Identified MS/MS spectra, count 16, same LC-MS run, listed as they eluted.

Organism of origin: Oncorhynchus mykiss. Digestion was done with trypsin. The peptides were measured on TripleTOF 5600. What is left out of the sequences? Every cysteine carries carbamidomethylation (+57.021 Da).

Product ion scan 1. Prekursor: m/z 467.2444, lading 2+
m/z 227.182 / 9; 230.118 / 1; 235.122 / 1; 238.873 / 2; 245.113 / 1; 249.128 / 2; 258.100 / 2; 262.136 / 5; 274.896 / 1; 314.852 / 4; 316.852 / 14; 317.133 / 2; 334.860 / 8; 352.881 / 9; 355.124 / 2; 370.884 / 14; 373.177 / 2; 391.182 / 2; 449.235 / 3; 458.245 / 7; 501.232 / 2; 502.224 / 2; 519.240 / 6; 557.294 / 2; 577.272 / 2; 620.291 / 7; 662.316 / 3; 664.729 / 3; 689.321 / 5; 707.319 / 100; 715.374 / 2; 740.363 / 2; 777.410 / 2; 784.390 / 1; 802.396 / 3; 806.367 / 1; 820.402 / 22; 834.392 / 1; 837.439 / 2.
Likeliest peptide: LLSTQEDK - probable, 90%
Fragment matches: 262.136 (y2); 391.182 (y3); 519.240 (y4); 620.291 (y5); 707.319 (y6); 820.402 (y7); 245.113 (y2-NH3); 501.232 (y4-H2O); 802.396 (y7-H2O); 458.245 (prec-H2O²⁺)

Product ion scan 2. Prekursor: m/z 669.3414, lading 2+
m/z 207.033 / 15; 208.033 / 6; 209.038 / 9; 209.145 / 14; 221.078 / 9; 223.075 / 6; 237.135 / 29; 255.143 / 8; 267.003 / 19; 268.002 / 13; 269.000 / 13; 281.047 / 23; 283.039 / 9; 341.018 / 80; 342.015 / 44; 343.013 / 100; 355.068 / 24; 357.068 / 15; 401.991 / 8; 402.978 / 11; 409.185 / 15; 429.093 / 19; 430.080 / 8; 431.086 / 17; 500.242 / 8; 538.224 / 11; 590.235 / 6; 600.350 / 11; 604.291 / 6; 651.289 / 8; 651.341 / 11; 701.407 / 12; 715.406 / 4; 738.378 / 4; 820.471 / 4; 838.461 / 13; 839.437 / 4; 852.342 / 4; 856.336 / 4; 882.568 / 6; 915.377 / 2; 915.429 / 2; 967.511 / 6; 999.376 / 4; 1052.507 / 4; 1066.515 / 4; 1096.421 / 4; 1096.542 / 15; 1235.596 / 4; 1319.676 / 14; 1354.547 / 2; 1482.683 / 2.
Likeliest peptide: LQEEHTNITPR - probable, 90%
Fragment matches: 600.350 (y5); 701.407 (y6); 838.461 (y7); 967.511 (y8); 1096.542 (y9); 500.242 (b4); 1066.515 (b9); 255.143 (y2-NH3); 604.291 (y10-NH3²⁺)

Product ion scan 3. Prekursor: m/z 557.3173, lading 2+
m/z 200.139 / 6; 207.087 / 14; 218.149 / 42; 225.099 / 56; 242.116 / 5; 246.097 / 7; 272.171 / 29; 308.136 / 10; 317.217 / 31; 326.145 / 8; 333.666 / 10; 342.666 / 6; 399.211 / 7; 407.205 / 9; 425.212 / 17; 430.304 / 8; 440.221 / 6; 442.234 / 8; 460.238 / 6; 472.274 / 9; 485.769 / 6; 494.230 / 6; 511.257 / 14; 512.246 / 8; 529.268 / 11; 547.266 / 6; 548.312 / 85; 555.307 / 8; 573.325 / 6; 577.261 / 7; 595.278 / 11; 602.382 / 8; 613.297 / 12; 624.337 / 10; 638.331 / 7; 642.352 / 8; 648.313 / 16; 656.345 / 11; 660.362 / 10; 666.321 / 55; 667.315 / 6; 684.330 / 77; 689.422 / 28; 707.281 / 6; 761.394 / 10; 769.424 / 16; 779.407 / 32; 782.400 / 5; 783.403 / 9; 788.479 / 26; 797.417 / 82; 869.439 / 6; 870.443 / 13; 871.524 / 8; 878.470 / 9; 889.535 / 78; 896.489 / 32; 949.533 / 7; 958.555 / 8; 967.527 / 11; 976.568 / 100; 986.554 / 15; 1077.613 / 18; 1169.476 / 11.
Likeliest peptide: HSTVSTAIVAK - confident, 99%
Fragment matches: 218.149 (y2); 317.217 (y3); 430.304 (y4); 602.382 (y6); 689.422 (y7); 788.479 (y8); 889.535 (y9); 976.568 (y10); 225.099 (b2); 326.145 (b3); 425.212 (b4); 512.246 (b5); 613.297 (b6); 684.330 (b7); 342.666 (b7²⁺); 797.417 (b8); 399.211 (b8²⁺); 896.489 (b9); 967.527 (b10); 200.139 (y2-H2O); 871.524 (y9-H2O); 958.555 (y10-H2O); 207.087 (b2-H2O); 308.136 (b3-H2O); 407.205 (b4-H2O); 494.230 (b5-H2O); 595.278 (b6-H2O); 666.321 (b7-H2O); 333.666 (b7-H2O²⁺); 779.407 (b8-H2O); 878.470 (b9-H2O); 769.424 (a8); 548.312 (prec-H2O²⁺)

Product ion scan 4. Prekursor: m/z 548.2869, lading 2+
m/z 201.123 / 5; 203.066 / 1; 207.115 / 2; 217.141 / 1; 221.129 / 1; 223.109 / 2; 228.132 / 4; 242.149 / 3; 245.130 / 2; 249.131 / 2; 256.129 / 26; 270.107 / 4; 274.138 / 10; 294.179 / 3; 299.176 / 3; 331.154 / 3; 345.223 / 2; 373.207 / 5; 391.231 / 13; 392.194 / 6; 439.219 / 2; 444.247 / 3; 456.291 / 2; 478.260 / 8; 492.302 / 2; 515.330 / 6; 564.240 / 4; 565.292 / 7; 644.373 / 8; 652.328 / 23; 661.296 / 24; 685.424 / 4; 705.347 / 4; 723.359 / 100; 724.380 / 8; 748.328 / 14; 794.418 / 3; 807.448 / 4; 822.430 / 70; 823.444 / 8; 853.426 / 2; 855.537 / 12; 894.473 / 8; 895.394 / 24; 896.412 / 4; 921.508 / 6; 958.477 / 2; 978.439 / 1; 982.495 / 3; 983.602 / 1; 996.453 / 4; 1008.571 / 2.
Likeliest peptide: SSVVASSSPFK - confident, 99%
Fragment matches: 294.179 (y2); 391.231 (y3); 478.260 (y4); 565.292 (y5); 652.328 (y6); 723.359 (y7); 822.430 (y8); 921.508 (y9); 274.138 (b3); 373.207 (b4); 444.247 (b5); 705.347 (b8); 256.129 (b3-H2O)

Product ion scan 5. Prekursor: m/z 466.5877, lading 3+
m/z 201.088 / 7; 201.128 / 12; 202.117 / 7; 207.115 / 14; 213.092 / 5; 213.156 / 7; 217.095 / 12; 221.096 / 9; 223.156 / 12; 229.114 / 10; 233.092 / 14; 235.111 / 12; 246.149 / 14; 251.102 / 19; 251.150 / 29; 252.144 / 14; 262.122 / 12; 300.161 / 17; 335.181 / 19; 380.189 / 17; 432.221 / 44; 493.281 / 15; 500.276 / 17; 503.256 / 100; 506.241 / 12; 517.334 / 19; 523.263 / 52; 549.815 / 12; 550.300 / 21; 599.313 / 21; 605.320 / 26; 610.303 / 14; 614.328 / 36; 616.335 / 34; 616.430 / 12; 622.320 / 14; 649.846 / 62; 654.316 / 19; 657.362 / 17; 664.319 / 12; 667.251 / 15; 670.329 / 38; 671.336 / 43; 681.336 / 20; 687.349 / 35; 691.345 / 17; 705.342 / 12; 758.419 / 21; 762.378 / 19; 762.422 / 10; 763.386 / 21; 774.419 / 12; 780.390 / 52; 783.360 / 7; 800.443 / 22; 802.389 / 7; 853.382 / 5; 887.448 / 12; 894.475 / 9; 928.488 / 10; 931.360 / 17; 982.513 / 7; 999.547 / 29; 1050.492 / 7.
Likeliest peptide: VAEVAQIHFQQK - confident, 99%
Fragment matches: 202.117 (y3²⁺); 550.300 (y4); 687.349 (y5); 800.443 (y6); 928.488 (y7); 999.547 (y8); 500.276 (y8²⁺); 549.815 (y9²⁺); 614.328 (y10²⁺); 649.846 (y11²⁺); 300.161 (b3); 670.329 (y5-NH3); 982.513 (y8-NH3); 605.320 (y10-H2O²⁺)

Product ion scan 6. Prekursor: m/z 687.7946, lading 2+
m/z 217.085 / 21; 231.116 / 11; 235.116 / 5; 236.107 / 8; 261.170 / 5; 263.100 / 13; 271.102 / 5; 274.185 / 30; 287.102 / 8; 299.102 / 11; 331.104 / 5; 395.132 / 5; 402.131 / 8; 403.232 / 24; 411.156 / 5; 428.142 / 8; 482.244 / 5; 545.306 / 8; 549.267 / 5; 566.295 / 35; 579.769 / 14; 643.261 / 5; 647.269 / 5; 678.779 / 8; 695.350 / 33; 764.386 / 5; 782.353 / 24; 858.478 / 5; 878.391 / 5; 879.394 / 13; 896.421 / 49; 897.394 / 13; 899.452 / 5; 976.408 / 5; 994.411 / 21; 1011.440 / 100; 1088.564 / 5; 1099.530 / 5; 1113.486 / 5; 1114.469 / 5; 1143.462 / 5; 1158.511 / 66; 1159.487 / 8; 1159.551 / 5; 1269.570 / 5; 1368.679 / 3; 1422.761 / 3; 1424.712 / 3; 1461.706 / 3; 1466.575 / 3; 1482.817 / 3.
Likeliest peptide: SEFDNSEYEVR - confident, 99%
Fragment matches: 274.185 (y2); 403.232 (y3); 566.295 (y4); 782.353 (y6); 896.421 (y7); 1011.440 (y8); 1158.511 (y9); 217.085 (b2); 549.267 (y4-NH3); 878.391 (y7-H2O); 879.394 (y7-NH3); 994.411 (y8-NH3); 678.779 (prec-H2O²⁺)

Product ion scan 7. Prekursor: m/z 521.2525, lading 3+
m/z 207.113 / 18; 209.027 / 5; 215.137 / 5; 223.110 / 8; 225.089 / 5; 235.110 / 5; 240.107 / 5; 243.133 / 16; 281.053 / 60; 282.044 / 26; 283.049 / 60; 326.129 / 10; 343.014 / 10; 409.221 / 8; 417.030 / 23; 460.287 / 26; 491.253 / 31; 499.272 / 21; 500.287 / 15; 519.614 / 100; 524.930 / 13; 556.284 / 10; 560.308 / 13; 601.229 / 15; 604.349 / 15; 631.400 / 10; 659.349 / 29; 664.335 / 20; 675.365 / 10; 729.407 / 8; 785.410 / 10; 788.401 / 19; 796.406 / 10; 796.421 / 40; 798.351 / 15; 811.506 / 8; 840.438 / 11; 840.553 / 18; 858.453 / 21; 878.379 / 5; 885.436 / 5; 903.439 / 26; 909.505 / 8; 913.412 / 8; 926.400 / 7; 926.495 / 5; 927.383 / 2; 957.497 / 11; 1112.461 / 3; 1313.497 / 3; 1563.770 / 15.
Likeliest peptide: AYTDMAIHGQAIDR - probable, 90%
Fragment matches: 659.349 (y6); 796.406 (y7); 909.505 (y8); 556.284 (y10²⁺); 664.335 (y12²⁺); 235.110 (b2); 207.113 (a2)

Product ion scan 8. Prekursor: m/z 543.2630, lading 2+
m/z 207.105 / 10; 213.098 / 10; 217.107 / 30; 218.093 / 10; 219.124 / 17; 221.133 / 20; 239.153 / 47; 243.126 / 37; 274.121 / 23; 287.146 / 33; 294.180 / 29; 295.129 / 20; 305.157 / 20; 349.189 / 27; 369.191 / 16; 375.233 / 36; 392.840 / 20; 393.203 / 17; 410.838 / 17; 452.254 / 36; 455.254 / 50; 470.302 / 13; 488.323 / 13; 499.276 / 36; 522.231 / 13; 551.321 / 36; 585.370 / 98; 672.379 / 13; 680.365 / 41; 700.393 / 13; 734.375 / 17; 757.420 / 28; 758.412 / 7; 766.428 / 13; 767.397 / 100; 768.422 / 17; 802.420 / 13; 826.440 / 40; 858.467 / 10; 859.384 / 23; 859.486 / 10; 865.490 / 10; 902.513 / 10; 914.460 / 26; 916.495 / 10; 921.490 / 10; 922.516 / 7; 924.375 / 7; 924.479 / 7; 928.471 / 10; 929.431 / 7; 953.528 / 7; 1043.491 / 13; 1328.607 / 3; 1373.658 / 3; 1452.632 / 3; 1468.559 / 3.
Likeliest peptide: GNFSEVSAFK - confident, 99%
Fragment matches: 294.180 (y2); 452.254 (y4); 551.321 (y5); 680.365 (y6); 767.397 (y7); 914.460 (y8)

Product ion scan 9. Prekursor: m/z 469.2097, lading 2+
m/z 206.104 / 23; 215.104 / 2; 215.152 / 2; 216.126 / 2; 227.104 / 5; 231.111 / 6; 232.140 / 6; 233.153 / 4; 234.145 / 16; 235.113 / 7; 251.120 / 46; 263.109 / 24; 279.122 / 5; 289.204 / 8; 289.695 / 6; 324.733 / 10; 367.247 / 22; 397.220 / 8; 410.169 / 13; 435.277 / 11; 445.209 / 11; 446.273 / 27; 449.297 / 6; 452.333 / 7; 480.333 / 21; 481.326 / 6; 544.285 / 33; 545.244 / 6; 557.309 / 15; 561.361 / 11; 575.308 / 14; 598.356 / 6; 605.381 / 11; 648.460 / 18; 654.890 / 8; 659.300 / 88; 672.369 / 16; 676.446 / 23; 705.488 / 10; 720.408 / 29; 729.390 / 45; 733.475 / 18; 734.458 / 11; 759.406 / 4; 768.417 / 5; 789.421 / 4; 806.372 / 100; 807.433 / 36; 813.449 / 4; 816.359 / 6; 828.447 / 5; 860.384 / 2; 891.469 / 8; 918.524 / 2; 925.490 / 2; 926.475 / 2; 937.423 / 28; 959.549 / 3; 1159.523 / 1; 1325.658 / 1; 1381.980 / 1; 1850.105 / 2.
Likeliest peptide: MFDFYSK - probable, 90%
Fragment matches: 234.145 (y2); 544.285 (y4); 659.300 (y5); 806.372 (y6); 279.122 (b2); 251.120 (a2); 410.169 (int(FDF))

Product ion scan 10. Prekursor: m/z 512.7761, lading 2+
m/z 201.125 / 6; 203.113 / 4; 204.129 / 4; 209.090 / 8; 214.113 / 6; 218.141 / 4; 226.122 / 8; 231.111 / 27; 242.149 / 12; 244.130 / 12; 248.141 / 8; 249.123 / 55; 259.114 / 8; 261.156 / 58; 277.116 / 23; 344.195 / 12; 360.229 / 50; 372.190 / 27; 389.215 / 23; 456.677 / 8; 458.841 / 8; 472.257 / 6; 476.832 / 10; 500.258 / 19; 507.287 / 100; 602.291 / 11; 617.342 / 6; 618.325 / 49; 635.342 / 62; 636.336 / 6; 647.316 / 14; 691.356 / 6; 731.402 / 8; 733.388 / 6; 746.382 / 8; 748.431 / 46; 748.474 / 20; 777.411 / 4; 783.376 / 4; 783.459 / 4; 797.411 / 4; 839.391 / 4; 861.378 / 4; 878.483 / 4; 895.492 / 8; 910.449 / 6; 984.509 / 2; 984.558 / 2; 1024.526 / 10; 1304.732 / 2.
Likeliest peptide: EFLQFVNK - confident, 99%
Fragment matches: 261.156 (y2); 360.229 (y3); 507.287 (y4); 635.342 (y5); 748.431 (y6); 895.492 (y7); 277.116 (b2); 244.130 (y2-NH3); 618.325 (y5-NH3); 731.402 (y6-NH3); 878.483 (y7-NH3); 372.190 (b3-H2O); 500.258 (b4-H2O); 647.316 (b5-H2O); 746.382 (b6-H2O); 249.123 (a2); 242.149 (int(LQ)); 389.215 (int(FLQ))

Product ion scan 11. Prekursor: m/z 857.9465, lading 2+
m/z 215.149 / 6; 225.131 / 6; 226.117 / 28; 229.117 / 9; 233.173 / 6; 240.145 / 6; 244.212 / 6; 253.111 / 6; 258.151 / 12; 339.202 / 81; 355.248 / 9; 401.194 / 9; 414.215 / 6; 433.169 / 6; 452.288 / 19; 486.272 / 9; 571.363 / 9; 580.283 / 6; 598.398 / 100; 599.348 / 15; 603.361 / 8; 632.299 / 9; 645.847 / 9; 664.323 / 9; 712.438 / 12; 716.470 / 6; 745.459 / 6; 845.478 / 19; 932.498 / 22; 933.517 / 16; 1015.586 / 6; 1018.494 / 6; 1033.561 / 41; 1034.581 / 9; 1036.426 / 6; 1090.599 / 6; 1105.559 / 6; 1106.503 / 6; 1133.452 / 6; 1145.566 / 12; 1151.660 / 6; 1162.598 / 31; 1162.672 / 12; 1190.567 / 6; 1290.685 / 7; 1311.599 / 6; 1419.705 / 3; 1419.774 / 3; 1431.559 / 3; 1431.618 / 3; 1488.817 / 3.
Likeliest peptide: [Gln->pyro-Glu]-QALEKETSELTVEVR - probable, 90%
Fragment matches: 845.478 (y7); 932.498 (y8); 1033.561 (y9); 1162.598 (y10); 1290.685 (y11); 645.847 (y11²⁺); 1419.705 (y12); 1145.566 (y10-NH3); 664.323 (b6-H2O)

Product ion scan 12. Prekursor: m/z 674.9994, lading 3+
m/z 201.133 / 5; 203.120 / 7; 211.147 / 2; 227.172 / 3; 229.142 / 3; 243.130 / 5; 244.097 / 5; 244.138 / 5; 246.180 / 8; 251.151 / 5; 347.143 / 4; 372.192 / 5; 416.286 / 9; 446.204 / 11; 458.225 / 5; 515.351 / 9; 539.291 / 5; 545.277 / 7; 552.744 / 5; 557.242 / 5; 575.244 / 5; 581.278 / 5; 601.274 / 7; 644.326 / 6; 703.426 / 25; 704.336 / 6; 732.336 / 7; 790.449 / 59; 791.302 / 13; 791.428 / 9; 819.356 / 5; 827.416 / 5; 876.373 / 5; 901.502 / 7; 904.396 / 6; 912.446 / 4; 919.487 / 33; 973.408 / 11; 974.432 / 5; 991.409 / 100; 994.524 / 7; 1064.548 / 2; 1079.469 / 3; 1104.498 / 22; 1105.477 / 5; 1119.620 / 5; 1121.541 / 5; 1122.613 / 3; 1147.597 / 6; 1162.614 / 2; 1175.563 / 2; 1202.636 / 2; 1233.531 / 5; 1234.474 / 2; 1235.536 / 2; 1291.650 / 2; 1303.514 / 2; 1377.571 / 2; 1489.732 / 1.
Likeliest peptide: SIDREMSGDLESGMVAVVK - confident, 99%
Fragment matches: 246.180 (y2); 416.286 (y4); 515.351 (y5); 703.426 (y7); 790.449 (y8); 919.487 (y9); 1147.597 (y11); 1291.650 (y13); 732.336 (b6); 819.356 (b7); 876.373 (b8); 991.409 (b9); 1104.498 (b10); 552.744 (b10²⁺); 1233.531 (b11); 1377.571 (b13); 973.408 (b9-H2O); 1303.514 (b12-NH3); 704.336 (a6); 243.130 (int(LE))

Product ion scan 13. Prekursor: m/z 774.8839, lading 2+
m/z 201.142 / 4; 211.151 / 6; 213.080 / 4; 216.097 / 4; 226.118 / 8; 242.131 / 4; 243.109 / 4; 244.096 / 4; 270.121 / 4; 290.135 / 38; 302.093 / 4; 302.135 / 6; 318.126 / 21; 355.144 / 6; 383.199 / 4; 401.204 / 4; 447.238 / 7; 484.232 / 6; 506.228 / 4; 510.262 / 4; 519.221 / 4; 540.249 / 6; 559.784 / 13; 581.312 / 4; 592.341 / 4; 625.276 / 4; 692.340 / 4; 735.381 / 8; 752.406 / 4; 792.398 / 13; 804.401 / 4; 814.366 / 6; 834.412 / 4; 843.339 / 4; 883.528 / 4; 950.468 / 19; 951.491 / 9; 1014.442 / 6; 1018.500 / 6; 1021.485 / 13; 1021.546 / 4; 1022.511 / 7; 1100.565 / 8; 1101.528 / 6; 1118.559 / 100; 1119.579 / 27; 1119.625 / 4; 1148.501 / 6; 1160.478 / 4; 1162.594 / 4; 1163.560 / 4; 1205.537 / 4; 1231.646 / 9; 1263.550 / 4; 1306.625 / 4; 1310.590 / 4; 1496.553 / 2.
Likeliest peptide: MWLPAGTGPQTFSR - probable, 90%
Fragment matches: 510.262 (y4); 735.381 (y6); 792.398 (y7); 950.468 (y9); 1118.559 (y11); 559.784 (y11²⁺); 1231.646 (y12); 318.126 (b2); 1100.565 (y11-H2O); 1101.528 (y11-NH3); 1021.485 (b10-H2O); 290.135 (a2); 216.097 (int(GTG)); 226.118 (int(PQ))

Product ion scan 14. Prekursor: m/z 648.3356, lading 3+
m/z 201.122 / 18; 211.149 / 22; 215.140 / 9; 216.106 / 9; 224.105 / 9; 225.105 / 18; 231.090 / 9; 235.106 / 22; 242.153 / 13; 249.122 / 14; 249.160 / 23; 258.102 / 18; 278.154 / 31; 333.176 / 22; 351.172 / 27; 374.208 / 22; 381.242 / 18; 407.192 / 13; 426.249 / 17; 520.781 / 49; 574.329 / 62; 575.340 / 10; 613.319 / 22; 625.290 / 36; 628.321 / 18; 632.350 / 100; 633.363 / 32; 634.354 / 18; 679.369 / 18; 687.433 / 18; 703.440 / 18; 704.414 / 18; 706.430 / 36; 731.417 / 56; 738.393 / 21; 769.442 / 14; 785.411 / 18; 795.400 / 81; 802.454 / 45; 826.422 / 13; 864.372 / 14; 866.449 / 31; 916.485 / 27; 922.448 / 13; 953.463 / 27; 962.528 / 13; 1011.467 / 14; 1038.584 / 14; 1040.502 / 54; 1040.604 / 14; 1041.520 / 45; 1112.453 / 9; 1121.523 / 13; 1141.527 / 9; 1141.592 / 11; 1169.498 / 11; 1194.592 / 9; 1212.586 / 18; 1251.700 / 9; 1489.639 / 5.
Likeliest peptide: HNVPIAVATSSAGLAFEMK - confident, 99%
Fragment matches: 278.154 (y2); 407.192 (y3); 625.290 (y5); 738.393 (y6); 795.400 (y7); 866.449 (y8); 953.463 (y9); 1040.502 (y10); 1141.527 (y11); 1212.586 (y12); 351.172 (b3); 632.350 (b6); 731.417 (b7); 802.454 (b8); 1194.592 (y12-H2O); 216.106 (b4-NH3²⁺); 785.411 (b8-NH3)

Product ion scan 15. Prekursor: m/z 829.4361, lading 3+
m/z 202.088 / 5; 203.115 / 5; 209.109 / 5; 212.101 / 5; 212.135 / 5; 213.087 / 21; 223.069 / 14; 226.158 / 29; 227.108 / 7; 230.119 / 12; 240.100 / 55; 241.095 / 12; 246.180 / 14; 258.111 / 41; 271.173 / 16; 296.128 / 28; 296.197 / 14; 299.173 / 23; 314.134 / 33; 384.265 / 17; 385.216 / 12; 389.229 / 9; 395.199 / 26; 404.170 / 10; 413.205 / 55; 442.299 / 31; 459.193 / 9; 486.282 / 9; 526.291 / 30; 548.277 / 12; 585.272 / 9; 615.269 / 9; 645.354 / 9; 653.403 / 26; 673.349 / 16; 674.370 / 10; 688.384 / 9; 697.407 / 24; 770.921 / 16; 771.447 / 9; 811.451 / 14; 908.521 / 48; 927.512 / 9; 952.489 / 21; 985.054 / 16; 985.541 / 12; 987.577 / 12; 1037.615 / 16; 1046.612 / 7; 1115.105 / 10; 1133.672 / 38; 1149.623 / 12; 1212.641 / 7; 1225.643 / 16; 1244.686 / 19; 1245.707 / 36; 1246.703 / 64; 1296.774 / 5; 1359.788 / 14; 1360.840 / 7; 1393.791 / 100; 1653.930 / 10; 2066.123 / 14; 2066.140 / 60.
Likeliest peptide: EQYPDTVIFPYPKPGTPNPVVK - confident, 99%
Fragment matches: 246.180 (y2); 442.299 (y4); 653.403 (y6); 908.521 (y9); 1133.672 (y11); 1393.791 (y13); 697.407 (y13²⁺); 770.921 (y14²⁺); 1653.930 (y15); 927.512 (y17²⁺); 985.054 (y18²⁺); 2066.140 (y19); 1115.105 (y20²⁺); 258.111 (b2); 688.384 (y13-H2O²⁺); 240.100 (b2-H2O); 296.197 (int(PVV)); 314.134 (int(PDT)); 413.205 (int(PDTV)); 526.291 (int(PDTVI))

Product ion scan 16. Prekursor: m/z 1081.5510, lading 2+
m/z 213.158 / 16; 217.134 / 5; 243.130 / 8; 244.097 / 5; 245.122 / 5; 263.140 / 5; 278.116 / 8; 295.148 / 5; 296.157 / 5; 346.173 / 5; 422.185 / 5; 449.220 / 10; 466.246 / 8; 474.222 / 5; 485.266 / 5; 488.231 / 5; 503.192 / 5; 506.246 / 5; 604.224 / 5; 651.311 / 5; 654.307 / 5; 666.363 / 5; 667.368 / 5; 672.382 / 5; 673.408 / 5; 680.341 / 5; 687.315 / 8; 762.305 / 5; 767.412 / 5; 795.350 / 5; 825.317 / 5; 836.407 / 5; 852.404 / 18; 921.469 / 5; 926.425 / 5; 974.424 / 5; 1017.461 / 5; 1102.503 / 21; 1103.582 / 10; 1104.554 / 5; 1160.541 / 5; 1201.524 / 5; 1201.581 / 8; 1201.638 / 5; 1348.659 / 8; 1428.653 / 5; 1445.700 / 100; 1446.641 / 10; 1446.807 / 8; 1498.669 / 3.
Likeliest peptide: IVVYNQPFVSYGETVQYR - probable, 90%
Fragment matches: 466.246 (y3); 666.363 (y5); 1102.503 (y9); 1201.581 (y10); 1348.659 (y11); 1445.700 (y12); 213.158 (b2); 449.220 (y3-NH3); 1428.653 (y12-NH3); 263.140 (int(VY)); 651.311 (int(PFVSYG))